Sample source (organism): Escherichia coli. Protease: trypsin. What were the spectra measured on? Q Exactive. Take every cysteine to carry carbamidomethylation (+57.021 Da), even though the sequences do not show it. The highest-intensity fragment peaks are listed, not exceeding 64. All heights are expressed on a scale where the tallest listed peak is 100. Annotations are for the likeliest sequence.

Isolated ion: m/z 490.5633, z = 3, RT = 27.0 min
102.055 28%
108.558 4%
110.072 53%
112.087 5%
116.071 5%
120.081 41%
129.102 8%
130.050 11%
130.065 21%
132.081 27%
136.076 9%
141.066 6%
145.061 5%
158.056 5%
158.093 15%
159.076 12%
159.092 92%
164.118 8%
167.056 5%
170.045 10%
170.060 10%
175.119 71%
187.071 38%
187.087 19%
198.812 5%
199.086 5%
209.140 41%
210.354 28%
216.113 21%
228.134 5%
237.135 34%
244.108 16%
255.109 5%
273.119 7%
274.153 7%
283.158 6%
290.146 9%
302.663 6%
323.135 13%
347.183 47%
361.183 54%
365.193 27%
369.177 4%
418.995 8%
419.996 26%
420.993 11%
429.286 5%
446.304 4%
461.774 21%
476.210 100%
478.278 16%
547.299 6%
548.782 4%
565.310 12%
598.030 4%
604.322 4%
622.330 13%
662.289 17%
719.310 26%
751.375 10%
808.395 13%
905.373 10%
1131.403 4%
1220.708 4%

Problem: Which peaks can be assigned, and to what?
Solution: 476.210: y4, 159.092: imm W, 175.119: y1, 361.183: y3, 110.072: imm H, 347.183: b3-H2O, 209.140: a2, 187.071: internal-GE, 237.135: b2, 102.055: imm E, 365.193: b3, 719.310: y6, 216.113: internal-GW-CO, 662.289: y5, 478.278: b4, 244.108: internal-GW, 158.093: y1-NH3, 323.135: y5-NH3^2+, 622.330: b6, 808.395: b8, 159.076: internal-GE-CO, 565.310: b5, 905.373: y8, 751.375: b7, 290.146: y2, 273.119: y2-NH3, 274.153: b5-H2O^2+, 283.158: b5^2+, 302.663: b6-H2O^2+, 547.299: b5-H2O, 112.087: imm R-NH3, 145.061: internal-SG, 228.134: internal-VQ, 604.322: b6-H2O

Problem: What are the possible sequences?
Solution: HVQLSGEGWDADR
Chance of being right: 99%

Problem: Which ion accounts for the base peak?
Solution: Assignment for m/z 476.210: y4, i.e. the last 4 residues (DADR), charge 1+.

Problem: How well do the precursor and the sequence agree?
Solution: The error is -1.0 ppm, given a calculated m/z of 490.5638.